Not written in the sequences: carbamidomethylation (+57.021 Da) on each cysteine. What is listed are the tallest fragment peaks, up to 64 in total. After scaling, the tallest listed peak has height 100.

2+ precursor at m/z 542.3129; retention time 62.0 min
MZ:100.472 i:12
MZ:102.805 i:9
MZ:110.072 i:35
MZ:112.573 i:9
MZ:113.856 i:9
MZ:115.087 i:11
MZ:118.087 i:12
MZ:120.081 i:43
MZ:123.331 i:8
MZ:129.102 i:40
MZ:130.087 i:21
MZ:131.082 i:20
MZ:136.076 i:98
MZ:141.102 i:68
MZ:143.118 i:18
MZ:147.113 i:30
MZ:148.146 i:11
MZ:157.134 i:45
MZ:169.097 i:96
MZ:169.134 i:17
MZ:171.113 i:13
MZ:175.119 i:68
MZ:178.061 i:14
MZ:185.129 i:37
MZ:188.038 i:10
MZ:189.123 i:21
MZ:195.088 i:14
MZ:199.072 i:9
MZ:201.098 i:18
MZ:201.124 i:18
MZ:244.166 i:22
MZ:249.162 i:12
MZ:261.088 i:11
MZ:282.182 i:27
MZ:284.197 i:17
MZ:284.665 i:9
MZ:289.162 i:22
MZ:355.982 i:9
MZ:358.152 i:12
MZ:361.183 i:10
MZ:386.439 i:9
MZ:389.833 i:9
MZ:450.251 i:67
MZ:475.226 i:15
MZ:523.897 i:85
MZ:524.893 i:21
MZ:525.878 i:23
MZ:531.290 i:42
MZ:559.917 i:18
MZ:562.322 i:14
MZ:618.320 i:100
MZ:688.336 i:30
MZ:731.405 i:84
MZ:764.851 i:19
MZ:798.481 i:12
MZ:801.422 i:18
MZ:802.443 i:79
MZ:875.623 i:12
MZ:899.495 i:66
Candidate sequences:
  IAPAISGLADR [almost certain]
Modified residues: none
Molecular formula: C47H82N14O15
Explained intensity: 37%
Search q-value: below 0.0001
Observed mass: 1082.611 Da
Order not fixed by the main ion series: I1-A2, G7-L8, A9-D10
Matched peaks: 618.320: y6; 731.405: y7; 802.443: y8; 175.119: y1; 450.251: y9^2; 899.495: y9; 157.134: a2; 531.290: y5; 185.129: b2; 282.182: b3; 361.183: y3

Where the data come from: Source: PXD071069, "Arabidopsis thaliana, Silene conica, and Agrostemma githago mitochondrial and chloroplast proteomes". Protease for the digest: trypsin. Acquisition details: instrument Q Exactive HF, fragmentation HCD.